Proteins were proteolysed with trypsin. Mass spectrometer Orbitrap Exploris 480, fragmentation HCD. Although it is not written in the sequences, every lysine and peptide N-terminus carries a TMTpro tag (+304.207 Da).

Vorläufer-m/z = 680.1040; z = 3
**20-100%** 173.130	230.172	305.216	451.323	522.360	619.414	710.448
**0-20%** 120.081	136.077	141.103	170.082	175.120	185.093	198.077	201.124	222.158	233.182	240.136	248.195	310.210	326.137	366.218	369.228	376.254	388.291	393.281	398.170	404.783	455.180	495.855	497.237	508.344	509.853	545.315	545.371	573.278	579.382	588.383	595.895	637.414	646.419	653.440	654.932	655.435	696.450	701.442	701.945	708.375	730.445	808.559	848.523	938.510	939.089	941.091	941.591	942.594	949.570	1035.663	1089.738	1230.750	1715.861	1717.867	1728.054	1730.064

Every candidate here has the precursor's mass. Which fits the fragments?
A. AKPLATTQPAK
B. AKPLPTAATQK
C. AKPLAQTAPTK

A
b and y ions matched in the spectrum: 16 for A, 7 for B and 9 for C.

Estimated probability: 0.99
Labelled peaks:
305.216	whole tag
310.210	y3++
376.254	b1
404.783	b2++
451.323	y1
509.853	b4++
522.360	y2
545.371	b5++
595.895	b6++
619.414	y3
637.414	b7-H2O++
646.419	b7++
701.442	b8-H2O++
701.945	b8-H2O++ isotope
710.448	b8++
730.445	y4-NH3
808.559	b2
848.523	y5
949.570	y6
1089.738	b5
1230.750	y9